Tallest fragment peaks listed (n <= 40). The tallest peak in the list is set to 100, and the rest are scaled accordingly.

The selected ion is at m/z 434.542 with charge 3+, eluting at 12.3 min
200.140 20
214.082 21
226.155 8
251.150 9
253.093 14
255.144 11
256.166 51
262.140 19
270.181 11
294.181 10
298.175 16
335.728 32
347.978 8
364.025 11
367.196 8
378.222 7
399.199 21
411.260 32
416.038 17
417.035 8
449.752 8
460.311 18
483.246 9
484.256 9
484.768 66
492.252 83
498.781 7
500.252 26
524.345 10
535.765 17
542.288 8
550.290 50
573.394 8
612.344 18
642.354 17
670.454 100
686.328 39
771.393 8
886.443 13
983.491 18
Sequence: SGSSPK[Lactyl]WTHDK (fairly confident)
Matched intensity: 32%
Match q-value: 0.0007
Protein match: Bcl-2-associated transcription factor 1 (BCLAF1, Q9NYF8)
Residues: 881-891
Species: Homo sapiens
Measured neutral mass: 1300.604 Da
What each peak is:
m/z 492.25: y7^2
m/z 686.33: y5
m/z 500.25: y4
m/z 399.20: y3
m/z 214.08: b3-H2O
m/z 262.14: y2
m/z 983.49: y7
m/z 535.77: y8^2
m/z 886.44: y6
m/z 483.25: y7-H2O^2
m/z 484.26: internal PK[Lactyl]W

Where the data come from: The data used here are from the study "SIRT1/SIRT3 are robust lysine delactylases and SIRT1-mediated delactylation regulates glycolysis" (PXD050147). The analysed material came from Homo sapiens. Experimental condition: strain: HepG2; material: cells; health: hepatoblastoma; genotype: SIRT1 knockout; extract: lysine lactylation peptide enrichment (pan anti-Kla). Protease used: trypsin. Run on Q Exactive HF, fragmented with HCD.